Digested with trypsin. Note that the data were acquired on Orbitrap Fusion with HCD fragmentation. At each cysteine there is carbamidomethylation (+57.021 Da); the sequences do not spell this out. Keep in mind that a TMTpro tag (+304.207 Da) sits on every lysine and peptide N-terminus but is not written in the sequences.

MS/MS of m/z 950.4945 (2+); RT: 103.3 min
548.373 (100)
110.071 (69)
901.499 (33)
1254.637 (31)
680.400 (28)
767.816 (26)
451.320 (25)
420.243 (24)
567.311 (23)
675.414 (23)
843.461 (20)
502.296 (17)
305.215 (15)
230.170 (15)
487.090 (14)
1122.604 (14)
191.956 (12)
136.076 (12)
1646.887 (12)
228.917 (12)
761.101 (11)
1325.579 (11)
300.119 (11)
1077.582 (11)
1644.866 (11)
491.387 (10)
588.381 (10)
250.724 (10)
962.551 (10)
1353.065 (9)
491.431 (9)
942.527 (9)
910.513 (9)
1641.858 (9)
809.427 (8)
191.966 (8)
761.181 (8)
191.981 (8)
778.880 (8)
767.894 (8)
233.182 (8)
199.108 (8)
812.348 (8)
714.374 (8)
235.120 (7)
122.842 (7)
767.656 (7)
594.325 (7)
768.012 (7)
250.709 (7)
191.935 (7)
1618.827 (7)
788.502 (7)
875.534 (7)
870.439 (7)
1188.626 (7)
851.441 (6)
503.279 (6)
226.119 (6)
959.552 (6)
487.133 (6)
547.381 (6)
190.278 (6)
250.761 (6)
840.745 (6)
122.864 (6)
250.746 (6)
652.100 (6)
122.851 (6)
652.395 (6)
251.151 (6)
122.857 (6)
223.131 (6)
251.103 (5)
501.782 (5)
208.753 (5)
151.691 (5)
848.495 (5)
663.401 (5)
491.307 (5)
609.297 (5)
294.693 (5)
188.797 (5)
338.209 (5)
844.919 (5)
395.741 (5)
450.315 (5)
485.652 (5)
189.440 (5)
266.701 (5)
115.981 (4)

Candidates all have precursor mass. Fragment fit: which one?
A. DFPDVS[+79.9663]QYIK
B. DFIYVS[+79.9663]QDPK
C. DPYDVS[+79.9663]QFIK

DFIYVS[+79.9663]QDPK (B). Counting the matched b and y ions gives 3 for A, 8 for B and 2 for C.

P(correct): 99%
Peak labels: 136.076 immonium Y, 305.215 whole tag, 420.243 b1+, 451.320 y1+, 548.373 y2+, 567.311 b2+, 652.395 a3+, 663.401 y3+, 680.400 b3+, 843.461 b4+, 901.499 precursor-H3PO4++, 942.527 b5+, 959.552 y6-H3PO4+, 1122.604 y7-H3PO4+, 1254.637 b8-H3PO4+